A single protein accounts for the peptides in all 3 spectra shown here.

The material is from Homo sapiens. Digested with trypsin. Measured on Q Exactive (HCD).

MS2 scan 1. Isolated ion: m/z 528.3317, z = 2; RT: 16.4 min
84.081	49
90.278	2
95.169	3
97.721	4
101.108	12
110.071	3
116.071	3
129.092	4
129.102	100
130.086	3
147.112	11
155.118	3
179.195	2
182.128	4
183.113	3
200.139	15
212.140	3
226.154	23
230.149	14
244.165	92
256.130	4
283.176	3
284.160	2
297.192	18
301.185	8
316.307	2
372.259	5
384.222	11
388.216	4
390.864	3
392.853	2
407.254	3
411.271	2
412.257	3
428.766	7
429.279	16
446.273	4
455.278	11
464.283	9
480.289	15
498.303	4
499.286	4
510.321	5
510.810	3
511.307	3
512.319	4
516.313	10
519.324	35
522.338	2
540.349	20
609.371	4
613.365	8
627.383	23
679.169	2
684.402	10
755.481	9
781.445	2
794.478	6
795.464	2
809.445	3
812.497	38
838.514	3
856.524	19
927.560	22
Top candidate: KATKSPAKPK
Reliability: 0.99
Peak assignments: imm. K-NH3 = 84.08, a1 = 101.11, y1-H2O = 129.10, y1-NH3 = 130.09, y1 = 147.11, b2-H2O = 182.13, b2-NH3 = 183.11, b2 = 200.14, internal TK-H2O = 212.14, y2-H2O = 226.15, internal TK = 230.15, y2 = 244.17, internal SPA = 256.13, b3-H2O = 283.18, b3-NH3 = 284.16, internal PAK = 297.19, b3 = 301.19, y3 = 372.26, internal KSPA = 384.22, internal ATKS = 388.22, b4-H2O = 411.27, b4-NH3 = 412.26, y8^2 = 428.77, b4 = 429.28, b9-H2O^2 = 446.27, b9^2 = 455.28, y9^2 = 464.28, b5-H2O = 498.30, b5-NH3 = 499.29, b5 = 516.31, precursor-H2O^2 = 519.32, y5 = 540.35, y6-H2O = 609.37, b6 = 613.37, y6 = 627.38, b7 = 684.40, y7 = 755.48, b8-NH3 = 795.46, b8 = 812.50, y8-H2O = 838.51, y8 = 856.52, y9 = 927.56

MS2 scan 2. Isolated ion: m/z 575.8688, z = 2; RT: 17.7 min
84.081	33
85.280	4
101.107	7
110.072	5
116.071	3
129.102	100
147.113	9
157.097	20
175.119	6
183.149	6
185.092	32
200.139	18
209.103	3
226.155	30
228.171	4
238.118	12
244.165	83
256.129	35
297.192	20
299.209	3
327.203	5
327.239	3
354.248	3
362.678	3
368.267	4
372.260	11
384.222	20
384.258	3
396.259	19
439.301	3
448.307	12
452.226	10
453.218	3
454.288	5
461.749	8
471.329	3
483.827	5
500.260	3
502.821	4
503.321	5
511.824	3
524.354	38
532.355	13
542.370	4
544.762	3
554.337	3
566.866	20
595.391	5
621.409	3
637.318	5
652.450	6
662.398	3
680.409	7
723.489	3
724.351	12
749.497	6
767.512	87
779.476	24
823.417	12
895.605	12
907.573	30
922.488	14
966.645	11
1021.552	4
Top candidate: SPAKPKAVKPK
Reliability: 0.99
Peak assignments: imm. K-NH3 = 84.08, imm. K = 101.11, y1-H2O = 129.10, y1 = 147.11, a2 = 157.10, b2 = 185.09, internal AK = 200.14, y2-H2O = 226.16, internal VK = 228.17, b3-H2O = 238.12, y2 = 244.17, b3 = 256.13, internal PAK = 297.19, internal KAV = 299.21, y3-H2O = 354.25, y3 = 372.26, b4 = 384.22, y7^2 = 384.26, internal PKAV = 396.26, y8^2 = 448.31, b9^2 = 454.29, y4 = 471.33, y9^2 = 483.83, b10^2 = 502.82, b10^2 isotope = 503.32, internal PKAVK = 524.35, y10^2 = 532.36, y5 = 542.37, precursor-H2O^2 = 566.87, internal PKAVKP = 621.41, b7-H2O = 662.40, b7 = 680.41, y7 = 767.51, b8 = 779.48, y8 = 895.61, b9 = 907.57, y9 = 966.65

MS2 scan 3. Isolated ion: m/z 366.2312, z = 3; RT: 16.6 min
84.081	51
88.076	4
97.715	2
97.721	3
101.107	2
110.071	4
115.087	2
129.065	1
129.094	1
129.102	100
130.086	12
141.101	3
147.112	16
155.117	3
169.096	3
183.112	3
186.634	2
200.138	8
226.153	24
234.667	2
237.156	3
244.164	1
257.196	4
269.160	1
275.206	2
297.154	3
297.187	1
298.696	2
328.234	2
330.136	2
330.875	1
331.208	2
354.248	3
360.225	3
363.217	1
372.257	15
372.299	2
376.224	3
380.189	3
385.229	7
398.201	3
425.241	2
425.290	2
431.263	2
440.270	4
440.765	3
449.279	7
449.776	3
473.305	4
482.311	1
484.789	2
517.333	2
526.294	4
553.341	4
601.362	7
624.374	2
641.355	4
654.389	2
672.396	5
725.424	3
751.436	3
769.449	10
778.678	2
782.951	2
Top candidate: AKKPAGATPKK
Reliability: 0.99
Peak assignments: imm. K-NH3 = 84.08, imm. K = 101.11, y1-H2O = 129.10, y1-NH3 = 130.09, y1 = 147.11, b2-NH3 = 183.11, y3^2 = 186.63, b2 = 200.14, y4^2 = 237.16, y2-H2O = 257.20, y2 = 275.21, internal PAGA = 297.15, internal KPA = 297.19, b3 = 328.23, y3-H2O = 354.25, precursor-H2O^3 = 360.23, b8^2 = 363.22, y3 = 372.26, y8-H2O^2 = 376.22, y8^2 = 385.23, internal PAGAT = 398.20, b4 = 425.29, y9-H2O^2 = 440.27, y9-NH3^2 = 440.77, y9^2 = 449.28, y4 = 473.31, b6 = 553.34, y6 = 601.36, b7 = 624.37, y7-H2O = 654.39, y7 = 672.40, b8 = 725.42, y8-H2O = 751.44, y8 = 769.45

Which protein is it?
Histone H1.5 (H1-5, P16401).

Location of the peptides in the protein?
AKKPAGATPKK (131-141), KATKSPAKPK (185-194), SPAKPKAVKPK (189-199).

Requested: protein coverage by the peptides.
26 of the 226 residues, or 12%.